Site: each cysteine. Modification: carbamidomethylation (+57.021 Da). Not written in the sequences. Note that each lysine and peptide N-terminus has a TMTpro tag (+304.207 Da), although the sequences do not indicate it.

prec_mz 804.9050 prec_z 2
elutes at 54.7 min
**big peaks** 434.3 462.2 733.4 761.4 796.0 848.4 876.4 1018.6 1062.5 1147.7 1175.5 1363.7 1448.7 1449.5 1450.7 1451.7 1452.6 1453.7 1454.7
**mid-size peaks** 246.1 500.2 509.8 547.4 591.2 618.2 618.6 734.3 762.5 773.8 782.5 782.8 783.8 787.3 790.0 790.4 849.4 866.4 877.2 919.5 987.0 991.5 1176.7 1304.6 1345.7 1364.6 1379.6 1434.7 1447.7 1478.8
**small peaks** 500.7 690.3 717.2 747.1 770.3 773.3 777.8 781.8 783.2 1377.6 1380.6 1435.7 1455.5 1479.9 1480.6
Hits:
  ELADDAVESEAR | very strong, 99%
Elemental formula: C60[13C]7H110N16[15N]2O27
Protein's organism: Streptomyces formicae
Fragment assignments: 246.1 is y2, 434.3 is b1, 462.2 is y4, 547.4 is b2, 591.2 is y5, 618.2 is b3, 690.3 is y6, 733.4 is b4, 734.3 is b4 iso1, 761.4 is y7, 762.5 is y7 iso1, 796.0 is precursor-18(2+), 848.4 is b5, 849.4 is b5 iso1, 876.4 is y8, 877.2 is y8 iso1, 919.5 is b6, 991.5 is y9, 1018.6 is b7, 1062.5 is y10, 1147.7 is b8, 1175.5 is y11, 1176.7 is y11 iso1, 1345.7 is b10-18, 1363.7 is b10, 1364.6 is b10 iso1, 1434.7 is b11, 1435.7 is b11 iso1

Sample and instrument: The sample was sourced from Streptomyces formicae. Sample conditions: material: whole-cell biomass; medium: SFM agar; time: 5 days growth. Digestion protease: trypsin. Instrument: Orbitrap Eclipse (fragmentation by CID). Fragment masses are of low resolution, good to about 0.5 m/z.